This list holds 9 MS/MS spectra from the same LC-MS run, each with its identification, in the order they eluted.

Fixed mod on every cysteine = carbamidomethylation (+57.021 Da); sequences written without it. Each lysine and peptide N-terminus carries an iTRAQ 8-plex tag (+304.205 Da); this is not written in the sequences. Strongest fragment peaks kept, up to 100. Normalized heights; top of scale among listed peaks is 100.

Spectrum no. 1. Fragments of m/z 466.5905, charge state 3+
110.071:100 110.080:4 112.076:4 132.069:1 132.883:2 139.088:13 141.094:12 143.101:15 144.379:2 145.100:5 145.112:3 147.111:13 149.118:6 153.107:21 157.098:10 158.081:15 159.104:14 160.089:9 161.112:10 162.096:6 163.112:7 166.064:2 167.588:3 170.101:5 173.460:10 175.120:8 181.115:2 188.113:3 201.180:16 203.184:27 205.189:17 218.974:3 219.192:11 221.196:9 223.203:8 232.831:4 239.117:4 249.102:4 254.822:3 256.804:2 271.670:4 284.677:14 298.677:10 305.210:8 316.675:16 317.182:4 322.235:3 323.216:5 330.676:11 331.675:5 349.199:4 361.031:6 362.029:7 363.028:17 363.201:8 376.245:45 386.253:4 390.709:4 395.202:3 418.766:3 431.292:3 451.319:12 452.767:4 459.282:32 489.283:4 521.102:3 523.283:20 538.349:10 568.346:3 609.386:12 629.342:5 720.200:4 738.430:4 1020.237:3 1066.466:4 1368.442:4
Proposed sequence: AM[Oxidation]HEASK
How sure: 99%
Could also be: n/a
Molecular formula: C45[13C]14H100N16[15N]2O18S | Explained intensity: 31% | Bond coverage: 6 of 6 | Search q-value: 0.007
Marked peaks:
* 451.319 = y1
* 538.349 = y2
* 609.386 = y3
* 738.430 = y4
* 376.245 = b1
* 523.283 = b2
* 330.676 = b3^2
* 395.202 = b4^2
* 110.071 = imm(H)
* 305.210 = cleaved tag

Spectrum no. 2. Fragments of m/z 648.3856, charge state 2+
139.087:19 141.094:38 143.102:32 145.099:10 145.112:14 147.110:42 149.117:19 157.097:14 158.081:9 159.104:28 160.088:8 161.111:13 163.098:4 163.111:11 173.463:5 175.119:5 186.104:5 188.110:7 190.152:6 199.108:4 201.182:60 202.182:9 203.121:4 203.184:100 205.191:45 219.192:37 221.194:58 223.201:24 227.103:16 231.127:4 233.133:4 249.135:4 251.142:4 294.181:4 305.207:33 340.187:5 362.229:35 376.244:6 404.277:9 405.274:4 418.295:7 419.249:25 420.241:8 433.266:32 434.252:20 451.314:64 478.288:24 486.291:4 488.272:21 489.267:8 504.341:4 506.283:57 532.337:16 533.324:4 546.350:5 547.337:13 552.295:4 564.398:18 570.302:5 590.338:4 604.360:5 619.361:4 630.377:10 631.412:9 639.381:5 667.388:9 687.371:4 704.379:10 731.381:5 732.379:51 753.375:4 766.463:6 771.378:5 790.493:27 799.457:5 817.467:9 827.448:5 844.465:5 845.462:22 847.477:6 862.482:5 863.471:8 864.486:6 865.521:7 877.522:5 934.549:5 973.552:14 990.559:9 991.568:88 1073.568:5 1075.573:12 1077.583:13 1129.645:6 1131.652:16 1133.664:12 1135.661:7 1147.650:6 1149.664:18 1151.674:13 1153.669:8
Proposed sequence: GGSPEIK
How sure: 95%
Could also be: n/a
Molecular formula: C43[13C]14H98N14[15N]2O17 | Explained intensity: 25% | Bond coverage: 5 of 6 | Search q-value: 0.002
Marked peaks:
* 451.314 = y1
* 564.398 = y2
* 790.493 = y4
* 877.522 = y5
* 934.549 = y6
* 362.229 = b1
* 419.249 = b2
* 506.283 = b3
* 732.379 = b5
* 845.462 = b6
* 488.272 = b3-H2O
* 827.448 = b6-H2O
* 478.288 = a3
* 704.379 = a5
* 817.467 = a6
* 639.381 = parent-H2O^2
* 340.187 = internal PEI

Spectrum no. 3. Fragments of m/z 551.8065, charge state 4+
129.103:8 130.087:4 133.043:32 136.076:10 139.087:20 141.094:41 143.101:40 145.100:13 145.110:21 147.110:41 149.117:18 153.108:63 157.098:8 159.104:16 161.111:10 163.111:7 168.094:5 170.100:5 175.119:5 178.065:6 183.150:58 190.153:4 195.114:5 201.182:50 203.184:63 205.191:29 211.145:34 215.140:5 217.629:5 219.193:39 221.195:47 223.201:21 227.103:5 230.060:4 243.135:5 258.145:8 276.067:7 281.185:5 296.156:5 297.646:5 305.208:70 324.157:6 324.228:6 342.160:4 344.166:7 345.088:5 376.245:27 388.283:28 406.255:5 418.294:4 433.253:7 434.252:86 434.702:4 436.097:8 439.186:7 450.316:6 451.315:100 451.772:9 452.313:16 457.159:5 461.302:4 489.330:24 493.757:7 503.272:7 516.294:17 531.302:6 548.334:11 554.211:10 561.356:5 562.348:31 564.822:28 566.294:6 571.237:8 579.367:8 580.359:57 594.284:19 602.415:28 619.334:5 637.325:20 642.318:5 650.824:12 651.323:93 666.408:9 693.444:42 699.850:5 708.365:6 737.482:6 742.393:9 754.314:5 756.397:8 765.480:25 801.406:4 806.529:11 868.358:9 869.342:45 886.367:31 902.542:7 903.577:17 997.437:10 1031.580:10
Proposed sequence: ECCDKPLLEK
How sure: 99%
Could also be: n/a
Molecular formula: C74[13C]21H162N23[15N]3O28S2 | Explained intensity: 32% | Bond coverage: 9 of 9 | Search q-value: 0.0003
Marked peaks:
* 451.315 = y1
* 580.359 = y2
* 693.444 = y3
* 806.529 = y4
* 903.577 = y5
* 434.252 = b1
* 594.284 = b2
* 754.314 = b3
* 869.342 = b4
* 651.323 = b5^2
* 699.850 = b6^2
* 756.397 = b7^2
* 562.348 = y2-H2O
* 642.318 = b5-H2O^2
* 406.255 = a1
* 566.294 = a2
* 324.228 = internal PLL
* 436.097 = internal CCD
* 708.365 = internal CDK
* 133.043 = imm(C(cam))

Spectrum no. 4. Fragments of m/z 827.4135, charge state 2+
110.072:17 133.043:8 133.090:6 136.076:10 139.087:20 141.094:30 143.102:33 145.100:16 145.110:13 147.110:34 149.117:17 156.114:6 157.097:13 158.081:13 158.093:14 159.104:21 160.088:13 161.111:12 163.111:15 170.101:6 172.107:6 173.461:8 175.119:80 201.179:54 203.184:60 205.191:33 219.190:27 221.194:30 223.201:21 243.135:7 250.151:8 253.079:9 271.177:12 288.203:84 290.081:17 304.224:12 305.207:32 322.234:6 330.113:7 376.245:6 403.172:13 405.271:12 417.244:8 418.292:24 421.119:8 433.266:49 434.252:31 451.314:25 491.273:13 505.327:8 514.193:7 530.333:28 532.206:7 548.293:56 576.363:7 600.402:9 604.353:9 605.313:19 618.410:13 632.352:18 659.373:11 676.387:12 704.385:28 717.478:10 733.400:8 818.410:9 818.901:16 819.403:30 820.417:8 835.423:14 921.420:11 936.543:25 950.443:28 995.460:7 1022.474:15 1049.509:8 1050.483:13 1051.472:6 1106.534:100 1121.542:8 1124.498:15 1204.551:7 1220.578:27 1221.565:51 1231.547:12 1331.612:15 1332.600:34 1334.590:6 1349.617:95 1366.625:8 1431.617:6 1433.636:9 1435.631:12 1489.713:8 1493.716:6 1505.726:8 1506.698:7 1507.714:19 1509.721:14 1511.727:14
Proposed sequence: QDGVMCELEIR
How sure: 99%
Could also be: n/a
Molecular formula: C61[13C]7H116N19[15N]O23S2 | Explained intensity: 44% | Bond coverage: 10 of 10 | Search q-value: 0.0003
Marked peaks:
* 175.119 = y1
* 288.203 = y2
* 417.244 = y3
* 530.333 = y4
* 659.373 = y5
* 819.403 = y6
* 950.443 = y7
* 1049.509 = y8
* 1106.534 = y9
* 1221.565 = y10
* 433.266 = b1
* 548.293 = b2
* 605.313 = b3
* 704.385 = b4
* 835.423 = b5
* 995.460 = b6
* 1124.498 = b7
* 1366.625 = b9
* 158.093 = y1-NH3
* 271.177 = y2-NH3
* 1204.551 = y10-NH3
* 1349.617 = b9-NH3
* 405.271 = a1
* 676.387 = a4
* 818.410 = parent-H2O^2
* 818.901 = parent-NH3^2
* 157.097 = internal GV
* 243.135 = internal EL
* 290.081 = internal CE
* 421.119 = internal MCE
* 532.206 = internal CELE
* 133.043 = imm(C(cam))

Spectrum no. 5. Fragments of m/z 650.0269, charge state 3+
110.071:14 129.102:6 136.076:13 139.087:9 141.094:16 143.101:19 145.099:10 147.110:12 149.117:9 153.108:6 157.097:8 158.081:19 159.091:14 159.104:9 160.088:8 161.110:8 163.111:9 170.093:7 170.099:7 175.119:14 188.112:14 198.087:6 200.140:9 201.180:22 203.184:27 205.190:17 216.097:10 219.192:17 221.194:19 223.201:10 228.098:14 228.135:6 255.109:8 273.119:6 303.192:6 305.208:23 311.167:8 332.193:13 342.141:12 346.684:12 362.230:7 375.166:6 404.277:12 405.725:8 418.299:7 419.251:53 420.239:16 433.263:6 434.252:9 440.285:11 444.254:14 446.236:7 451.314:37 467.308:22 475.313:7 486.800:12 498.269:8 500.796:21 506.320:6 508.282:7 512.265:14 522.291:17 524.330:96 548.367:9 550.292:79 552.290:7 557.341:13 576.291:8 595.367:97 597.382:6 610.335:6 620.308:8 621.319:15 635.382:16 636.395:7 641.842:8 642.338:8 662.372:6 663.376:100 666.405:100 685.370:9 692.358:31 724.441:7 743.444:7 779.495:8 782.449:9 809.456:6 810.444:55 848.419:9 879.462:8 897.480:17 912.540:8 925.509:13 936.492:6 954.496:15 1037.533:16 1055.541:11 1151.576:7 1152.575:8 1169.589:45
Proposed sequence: NMLFSGTNIASGK
How sure: 99%
Could also be: n/a
Molecular formula: C71[13C]14H142N22[15N]2O25S | Explained intensity: 44% | Bond coverage: 11 of 12 | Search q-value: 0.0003
Marked peaks:
* 451.314 = y1
* 595.367 = y3
* 666.405 = y4
* 779.495 = y5
* 419.251 = b1
* 550.292 = b2
* 663.376 = b3
* 810.444 = b4
* 897.480 = b5
* 954.496 = b6
* 1055.541 = b7
* 1169.589 = b8
* 879.462 = b5-H2O
* 936.492 = b6-H2O
* 1037.533 = b7-H2O
* 1151.576 = b8-H2O
* 635.382 = a3
* 782.449 = a4
* 198.087 = internal TN-H2O
* 200.140 = internal NI-CO
* 216.097 = internal TN
* 228.135 = internal NI
* 255.109 = internal GTN-H2O
* 273.119 = internal GTN
* 1152.575 = b8-H2O 13C

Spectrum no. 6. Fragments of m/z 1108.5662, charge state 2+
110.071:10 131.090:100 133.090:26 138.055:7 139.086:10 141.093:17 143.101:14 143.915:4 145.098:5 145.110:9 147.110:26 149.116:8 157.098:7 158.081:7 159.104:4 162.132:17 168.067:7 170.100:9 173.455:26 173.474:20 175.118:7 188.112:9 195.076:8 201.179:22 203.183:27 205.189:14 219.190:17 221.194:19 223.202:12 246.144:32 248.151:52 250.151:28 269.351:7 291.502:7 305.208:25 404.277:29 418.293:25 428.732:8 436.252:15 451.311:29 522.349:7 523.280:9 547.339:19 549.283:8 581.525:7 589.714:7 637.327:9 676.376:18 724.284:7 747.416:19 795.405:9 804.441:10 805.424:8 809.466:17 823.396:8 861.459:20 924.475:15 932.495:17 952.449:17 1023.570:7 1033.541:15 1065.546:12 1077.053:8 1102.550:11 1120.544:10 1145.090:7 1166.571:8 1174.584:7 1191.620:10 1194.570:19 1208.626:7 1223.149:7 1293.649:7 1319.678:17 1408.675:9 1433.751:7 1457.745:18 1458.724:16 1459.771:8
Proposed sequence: MSGGWELEVNGTEAK
How sure: 90%
Could also be: n/a
Molecular formula: C82[13C]14H154N24[15N]2O31S | Explained intensity: 14% | Bond coverage: 11 of 14 | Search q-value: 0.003
Marked peaks:
* 451.311 = y1
* 522.349 = y2
* 809.466 = y5
* 436.252 = b1
* 523.280 = b2
* 637.327 = b4
* 823.396 = b5
* 952.449 = b6
* 1065.546 = b7
* 1194.570 = b8
* 1293.649 = b9
* 795.405 = a5
* 1166.571 = a8

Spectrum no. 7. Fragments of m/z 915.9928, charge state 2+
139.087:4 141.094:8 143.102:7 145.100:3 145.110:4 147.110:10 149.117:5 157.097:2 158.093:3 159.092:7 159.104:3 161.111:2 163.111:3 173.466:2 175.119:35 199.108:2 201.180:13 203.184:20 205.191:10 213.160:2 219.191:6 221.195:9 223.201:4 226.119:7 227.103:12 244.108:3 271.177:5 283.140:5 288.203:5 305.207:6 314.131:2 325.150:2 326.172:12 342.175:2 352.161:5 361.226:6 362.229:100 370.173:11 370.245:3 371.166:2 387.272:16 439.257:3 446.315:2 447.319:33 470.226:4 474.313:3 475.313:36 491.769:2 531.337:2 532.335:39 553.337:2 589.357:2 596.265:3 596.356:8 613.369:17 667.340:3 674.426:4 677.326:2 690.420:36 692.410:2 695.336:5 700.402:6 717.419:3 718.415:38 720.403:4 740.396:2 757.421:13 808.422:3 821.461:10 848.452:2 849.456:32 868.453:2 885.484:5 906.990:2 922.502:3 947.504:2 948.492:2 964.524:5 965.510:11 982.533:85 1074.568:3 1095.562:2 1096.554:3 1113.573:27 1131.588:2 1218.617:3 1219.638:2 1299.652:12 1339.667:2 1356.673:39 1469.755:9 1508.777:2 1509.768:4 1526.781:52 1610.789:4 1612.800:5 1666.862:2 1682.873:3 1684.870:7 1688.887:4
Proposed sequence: GIGWMPQGSPEVLR
How sure: 99%
Could also be: n/a
Molecular formula: C75[13C]7H131N22[15N]O22S | Explained intensity: 77% | Bond coverage: 12 of 13 | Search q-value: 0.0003
Marked peaks:
* 175.119 = y1
* 288.203 = y2
* 387.272 = y3
* 613.369 = y5
* 700.402 = y6
* 757.421 = y7
* 885.484 = y8
* 982.533 = y9
* 491.769 = y9^2
* 1113.573 = y10
* 1299.652 = y11
* 1356.673 = y12
* 1469.755 = y13
* 362.229 = b1
* 475.313 = b2
* 532.335 = b3
* 718.415 = b4
* 849.456 = b5
* 1074.568 = b7
* 1131.588 = b8
* 1218.617 = b9
* 158.093 = y1-NH3
* 271.177 = y2-NH3
* 370.245 = y3-NH3
* 740.396 = y7-NH3
* 868.453 = y8-NH3
* 964.524 = y9-H2O
* 965.510 = y9-NH3
* 1095.562 = y10-H2O
* 1096.554 = y10-NH3
* 1339.667 = y12-NH3
* 1526.781 = b12-NH3
* 447.319 = a2
* 690.420 = a4
* 821.461 = a5
* 906.990 = parent-H2O^2
* 199.108 = internal PE-CO
* 213.160 = internal VL
* 226.119 = internal PQ
* 227.103 = internal PE
* 244.108 = internal GW
* 283.140 = internal PQG
* 326.172 = internal PEV
* 370.173 = internal PQGS
* 439.257 = internal PEVL
* 596.265 = internal PQGSPE
* 159.092 = imm(W)

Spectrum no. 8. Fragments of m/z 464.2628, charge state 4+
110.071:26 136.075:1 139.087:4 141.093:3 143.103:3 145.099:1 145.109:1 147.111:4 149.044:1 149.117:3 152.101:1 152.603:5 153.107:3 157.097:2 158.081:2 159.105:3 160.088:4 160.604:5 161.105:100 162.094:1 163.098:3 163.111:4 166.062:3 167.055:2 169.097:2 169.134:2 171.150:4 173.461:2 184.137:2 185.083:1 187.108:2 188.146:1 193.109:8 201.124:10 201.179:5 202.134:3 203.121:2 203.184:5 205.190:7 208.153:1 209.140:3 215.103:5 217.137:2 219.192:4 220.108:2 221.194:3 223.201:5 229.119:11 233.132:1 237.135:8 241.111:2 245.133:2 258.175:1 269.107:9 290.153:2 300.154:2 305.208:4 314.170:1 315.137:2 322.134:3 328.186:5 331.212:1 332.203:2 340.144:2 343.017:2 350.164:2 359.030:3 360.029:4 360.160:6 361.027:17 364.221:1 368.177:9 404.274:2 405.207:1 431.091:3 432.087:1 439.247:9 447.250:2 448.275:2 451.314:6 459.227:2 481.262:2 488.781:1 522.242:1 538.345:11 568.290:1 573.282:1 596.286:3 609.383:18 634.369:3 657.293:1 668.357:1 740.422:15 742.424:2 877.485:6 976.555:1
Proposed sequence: VVDLM[Oxidation]VHMASK
How sure: 99%
Could also be: n/a
Molecular formula: C67[13C]14H140N20[15N]2O22S2 | Explained intensity: 22% | Bond coverage: 7 of 10 | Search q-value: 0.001
Marked peaks:
* 451.314 = y1
* 538.345 = y2
* 609.383 = y3
* 740.422 = y4
* 877.485 = y5
* 439.247 = y5^2
* 976.555 = y6
* 488.781 = y6^2
* 404.274 = b1
* 328.186 = internal VDL
* 340.144 = internal HMA
* 110.071 = imm(H)

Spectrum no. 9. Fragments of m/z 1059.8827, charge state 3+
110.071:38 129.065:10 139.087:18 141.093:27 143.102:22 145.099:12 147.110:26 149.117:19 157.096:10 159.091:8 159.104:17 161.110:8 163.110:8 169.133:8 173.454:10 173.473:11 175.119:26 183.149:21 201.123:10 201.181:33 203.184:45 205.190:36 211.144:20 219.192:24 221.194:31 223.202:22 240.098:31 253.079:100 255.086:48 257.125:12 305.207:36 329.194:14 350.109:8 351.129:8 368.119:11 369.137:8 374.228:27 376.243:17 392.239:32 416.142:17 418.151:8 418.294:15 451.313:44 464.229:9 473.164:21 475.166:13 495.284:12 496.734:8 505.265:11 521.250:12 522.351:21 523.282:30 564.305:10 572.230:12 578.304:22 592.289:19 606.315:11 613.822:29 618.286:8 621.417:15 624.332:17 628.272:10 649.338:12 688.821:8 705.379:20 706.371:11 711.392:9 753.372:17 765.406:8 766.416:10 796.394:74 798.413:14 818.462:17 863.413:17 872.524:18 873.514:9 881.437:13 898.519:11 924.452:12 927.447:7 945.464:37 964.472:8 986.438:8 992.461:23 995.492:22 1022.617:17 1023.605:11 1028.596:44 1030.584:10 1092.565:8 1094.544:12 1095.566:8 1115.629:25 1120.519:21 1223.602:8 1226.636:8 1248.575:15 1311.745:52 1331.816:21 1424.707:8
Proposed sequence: ATFSSM[Oxidation]PLAASISAVSLEVAQPGPSEGPR
How sure: 90%
Could also be: n/a
Molecular formula: C131[13C]7H225N36[15N]O46S | Explained intensity: 12% | Bond coverage: 10 of 28 | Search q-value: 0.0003
Marked peaks:
* 175.119 = y1
* 329.194 = y3
* 796.394 = y8
* 924.452 = y9
* 995.492 = y10
* 1094.544 = y11
* 1223.602 = y12
* 711.392 = b4
* 945.464 = b6
* 1226.636 = b9
* 927.447 = b6-H2O

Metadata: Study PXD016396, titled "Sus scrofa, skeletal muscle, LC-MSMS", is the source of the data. Species sampled: Sus scrofa domesticus. Weaned piglets were fed a control diet (1.31% lysine), a lysine-deficient diet (0.83%), or a lysine-deficient diet followed by rescue with the control level, to test whether satellite cells and the mTORC1 pathway mediate lysine-driven muscle growth. Longissimus dorsi muscle from day 28 was analysed by 8-plex iTRAQ proteomics, with the three diet groups multiplexed in each run. Sample details: run type: fraction series; strain: Duroc x Landrace x Large White crossbred; material: longissimus dorsi skeletal muscle; multiplexed diets: control (1.31% lysine), lysine deficiency (0.83% lysine), lysine rescue, pooled reference; fraction: 8. Proteins were proteolysed with trypsin. Spectra were acquired by HCD fragmentation; the instrument was Orbitrap Fusion.